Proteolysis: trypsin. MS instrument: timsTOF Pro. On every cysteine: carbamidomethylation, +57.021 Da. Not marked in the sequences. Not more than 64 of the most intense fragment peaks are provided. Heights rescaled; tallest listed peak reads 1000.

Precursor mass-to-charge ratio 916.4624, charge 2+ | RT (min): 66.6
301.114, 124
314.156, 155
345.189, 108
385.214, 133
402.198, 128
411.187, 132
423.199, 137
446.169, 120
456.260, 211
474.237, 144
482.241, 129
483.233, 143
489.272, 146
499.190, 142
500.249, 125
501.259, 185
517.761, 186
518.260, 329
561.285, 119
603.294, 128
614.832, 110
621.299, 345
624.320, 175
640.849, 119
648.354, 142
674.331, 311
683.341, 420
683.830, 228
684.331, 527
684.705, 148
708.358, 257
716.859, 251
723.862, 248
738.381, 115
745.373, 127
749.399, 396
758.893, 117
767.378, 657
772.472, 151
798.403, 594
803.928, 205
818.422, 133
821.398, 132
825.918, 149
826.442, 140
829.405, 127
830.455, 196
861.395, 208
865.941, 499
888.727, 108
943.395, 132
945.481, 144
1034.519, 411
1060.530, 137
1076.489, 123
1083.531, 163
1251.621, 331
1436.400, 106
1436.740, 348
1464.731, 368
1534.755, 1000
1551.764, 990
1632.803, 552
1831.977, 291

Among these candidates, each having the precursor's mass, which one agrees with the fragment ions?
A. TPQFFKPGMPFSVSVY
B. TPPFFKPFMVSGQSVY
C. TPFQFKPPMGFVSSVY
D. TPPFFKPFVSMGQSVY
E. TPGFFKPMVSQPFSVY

Pick A, TPQFFKPGMPFSVSVY. Count the b and y ions that match: 12 for A, 4 for B, 8 for C, 4 for D and 4 for E.

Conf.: very strong
Fragment annotation: 474.24 = b(4), 517.76 = b(9)²⁺, 518.26 = int PFSVS, 603.29 = b(5)-H2O, 621.30 = b(5), 648.35 = int PQFFK, 674.33 = b(12)-H2O²⁺, 683.34 = b(12)²⁺, 723.86 = b(13)-H2O²⁺, 749.40 = b(6), 767.38 = b(14)-H2O²⁺, 798.40 = y(7), 825.92 = b(15)²⁺, 865.94 = y(15)²⁺, 1034.52 = b(9), 1083.53 = y(10), 1436.74 = a(13), 1464.73 = b(13), 1534.76 = b(14)-NH3, 1551.76 = b(14), 1632.80 = b(15)-H2O